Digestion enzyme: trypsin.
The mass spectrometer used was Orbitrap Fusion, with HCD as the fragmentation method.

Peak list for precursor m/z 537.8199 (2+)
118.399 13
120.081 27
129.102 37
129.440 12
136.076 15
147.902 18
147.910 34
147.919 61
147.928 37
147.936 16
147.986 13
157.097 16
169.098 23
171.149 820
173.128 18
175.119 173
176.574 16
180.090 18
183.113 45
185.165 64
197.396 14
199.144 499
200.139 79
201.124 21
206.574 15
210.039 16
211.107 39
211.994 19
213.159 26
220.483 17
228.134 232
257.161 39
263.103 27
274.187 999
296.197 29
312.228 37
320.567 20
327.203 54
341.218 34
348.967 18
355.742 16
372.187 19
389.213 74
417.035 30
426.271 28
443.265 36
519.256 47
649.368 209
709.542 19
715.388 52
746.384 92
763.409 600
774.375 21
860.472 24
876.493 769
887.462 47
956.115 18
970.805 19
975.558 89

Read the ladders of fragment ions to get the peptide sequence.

The precursor has m/z 537.8199 and charge 2+, which gives a neutral mass of 1073.625 Da.

For the y series, read from the C-terminus and start from water plus a proton (19.018):
y1 175.119: +156.101 = R
y2 274.187: +99.068 = V
y3 389.213: +115.026 = D
y5 649.368: +260.155 = maybe F + L/I; order not shown
y6 763.409: +114.041 = N
y7 876.493: +113.084 = L/I
y8 975.558: +99.065 = V
Delta mass, final y ion to intact peptide (MH+): 99.07 = V

Beginning at a proton (1.007), read the b ions from the N-terminus:
b2 199.144: +198.137 = a gap consistent with V + V
b3 312.228: +113.084 = L/I
b4 426.271: +114.043 = N

These singly charged ions give only part of the sequence: VVLN<260.155>DVR. Each L may be isoleucine.

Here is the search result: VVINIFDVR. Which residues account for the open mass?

260.155 Da is IF, whose residues add up to 260.152.
The whole peptide comes to 1073.623 Da, against 1073.625 measured.

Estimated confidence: 99%
Fragment matches: 120.081 -> imm(F), 171.149 -> a2, 175.119 -> y1, 185.165 -> int(VI-28), 199.144 -> b2, 200.139 -> int(IN-28), 213.159 -> int(VI), 228.134 -> int(IN), 257.161 -> y2-17, 263.103 -> int(FD), 274.187 -> y2, 312.228 -> b3, 327.203 -> int(VIN), 341.218 -> int(INI), 372.187 -> y3-17, 389.213 -> y3, 426.271 -> b4, 519.256 -> y4-17, 649.368 -> y5, 746.384 -> y6-17, 763.409 -> y6, 876.493 -> y7, 975.558 -> y8